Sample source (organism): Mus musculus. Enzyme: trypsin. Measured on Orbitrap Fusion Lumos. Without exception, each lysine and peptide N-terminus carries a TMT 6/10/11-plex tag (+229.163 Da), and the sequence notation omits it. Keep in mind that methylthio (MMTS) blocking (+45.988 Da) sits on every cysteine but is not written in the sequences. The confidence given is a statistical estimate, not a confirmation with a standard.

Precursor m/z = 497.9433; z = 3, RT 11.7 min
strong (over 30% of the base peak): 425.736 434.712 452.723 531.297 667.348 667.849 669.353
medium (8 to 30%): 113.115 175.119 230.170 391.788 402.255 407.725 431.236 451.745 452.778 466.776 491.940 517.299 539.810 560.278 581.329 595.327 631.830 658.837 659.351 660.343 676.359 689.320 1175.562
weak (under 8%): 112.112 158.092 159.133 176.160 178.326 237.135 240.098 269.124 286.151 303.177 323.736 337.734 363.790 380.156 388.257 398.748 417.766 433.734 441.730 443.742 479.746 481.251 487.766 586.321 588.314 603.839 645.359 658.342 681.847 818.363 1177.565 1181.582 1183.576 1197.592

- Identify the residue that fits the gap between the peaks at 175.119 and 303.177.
  Observed 128.058, residue mass 128.059, matched to glutamine (Q).

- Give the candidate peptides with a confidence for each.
  SKEEEQQR - almost certain, 99%

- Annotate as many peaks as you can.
  - 158.092: y1-NH3
- 175.119: y1
- 230.170: cleaved tag
- 286.151: y2-NH3
- 303.177: y2
- 337.734: b2^2
- 402.255: b3^2
- 431.236: y3
- 466.776: b4^2
- 491.940: precursor-H2O^3
- 531.297: b5^2
- 560.278: y4
- 586.321: b6-H2O^2
- 588.314: y7^2
- 595.327: b6^2
- 659.351: b7^2
- 689.320: y5
- 818.363: y6